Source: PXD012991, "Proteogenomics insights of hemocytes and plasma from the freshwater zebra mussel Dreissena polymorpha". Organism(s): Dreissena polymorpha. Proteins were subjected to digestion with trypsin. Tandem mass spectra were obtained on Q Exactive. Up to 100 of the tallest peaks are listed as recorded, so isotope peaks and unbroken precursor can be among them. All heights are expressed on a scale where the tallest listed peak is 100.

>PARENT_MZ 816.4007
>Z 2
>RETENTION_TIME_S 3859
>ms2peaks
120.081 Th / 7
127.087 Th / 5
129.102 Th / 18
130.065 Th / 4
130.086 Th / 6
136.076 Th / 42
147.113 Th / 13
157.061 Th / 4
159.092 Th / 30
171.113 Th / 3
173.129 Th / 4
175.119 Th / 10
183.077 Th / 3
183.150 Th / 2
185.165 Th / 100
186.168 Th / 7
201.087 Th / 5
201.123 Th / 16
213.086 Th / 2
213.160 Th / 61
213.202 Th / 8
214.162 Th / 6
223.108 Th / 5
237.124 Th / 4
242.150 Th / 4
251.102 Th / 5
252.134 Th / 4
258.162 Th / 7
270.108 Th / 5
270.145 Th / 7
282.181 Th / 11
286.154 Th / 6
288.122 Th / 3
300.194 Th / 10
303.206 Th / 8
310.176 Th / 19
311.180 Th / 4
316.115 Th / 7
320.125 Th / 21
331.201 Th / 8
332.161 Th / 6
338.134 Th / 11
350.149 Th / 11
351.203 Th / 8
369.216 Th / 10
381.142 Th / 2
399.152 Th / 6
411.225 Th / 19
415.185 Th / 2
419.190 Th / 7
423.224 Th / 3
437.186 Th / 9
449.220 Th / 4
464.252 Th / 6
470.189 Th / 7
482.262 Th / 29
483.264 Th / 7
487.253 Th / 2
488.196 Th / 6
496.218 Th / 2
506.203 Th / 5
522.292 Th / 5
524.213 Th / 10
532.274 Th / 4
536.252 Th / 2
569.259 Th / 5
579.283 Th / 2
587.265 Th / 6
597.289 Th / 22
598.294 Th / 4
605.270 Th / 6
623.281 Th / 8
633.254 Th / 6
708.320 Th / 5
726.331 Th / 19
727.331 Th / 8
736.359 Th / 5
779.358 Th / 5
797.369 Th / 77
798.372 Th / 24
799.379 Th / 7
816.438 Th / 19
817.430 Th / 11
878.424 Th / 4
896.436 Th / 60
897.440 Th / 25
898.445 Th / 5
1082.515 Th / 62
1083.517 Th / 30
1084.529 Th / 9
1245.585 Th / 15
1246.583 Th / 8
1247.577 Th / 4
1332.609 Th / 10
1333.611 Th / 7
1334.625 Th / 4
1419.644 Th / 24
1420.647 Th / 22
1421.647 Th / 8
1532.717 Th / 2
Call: VLSSYWVAEDATYK (confident, 99%)
Modifications: none | Formula: C76H110N16O24 | Calculated monoisotopic mass: 1630.7879 Da | Precursor error: -0.6 ppm | Bonds covered: 13 of 13 | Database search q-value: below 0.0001 | Protein: Ribosomal protein L15 (DPMN_010003, A0A9D4S0M6) | Position in protein: 115-128 | Residues the ladder does not order: none
Fragment ions: 129.102 is y1-H2O, 130.086 is y1-NH3, 136.076 is immonium Y, 147.113 is y1, 159.092 is immonium W, 171.113 is int VA, 173.129 is int LS-CO, 183.077 is int AE-H2O, 185.165 is a2, 186.168 is a2 M+1, 201.087 is int AE, 201.123 is int LS, 213.160 is b2, 214.162 is b2 M+1, 223.108 is int SY-CO, 251.102 is int SY, 258.162 is int WV-CO, 270.108 is int DAT-H2O, 282.181 is b3-H2O, 286.154 is int WV, 288.122 is int DAT, 300.194 is b3, 310.176 is y2, 311.180 is y2 M+1, 316.115 is int AED, 320.125 is int SSY-H2O, 338.134 is int SSY, 350.149 is int YW, 369.216 is b4-H2O, 411.225 is y3, 415.185 is int VAED, 437.186 is int SYW, 449.220 is int YWV, 464.252 is y4-H2O, 482.262 is y4, 483.264 is y4 M+1, 524.213 is int SSYW, 532.274 is b5-H2O, 536.252 is int SYWV, 579.283 is y5-H2O, 597.289 is y5, 598.294 is y5 M+1, 708.320 is y6-H2O, 726.331 is y6, 727.331 is y6 M+1, 779.358 is y7-H2O, 797.369 is y7, 798.372 is y7 M+1, 799.379 is y7 M+2, 878.424 is y8-H2O, 896.436 is y8, 897.440 is y8 M+1, 898.445 is y8 M+2, 1082.515 is y9, 1083.517 is y9 M+1, 1084.529 is y9 M+2, 1245.585 is y10, 1246.583 is y10 M+1, 1247.577 is y10 M+2, 1332.609 is y11, 1333.611 is y11 M+1, 1334.625 is y11 M+2, 1419.644 is y12, 1420.647 is y12 M+1, 1421.647 is y12 M+2, 1532.717 is y13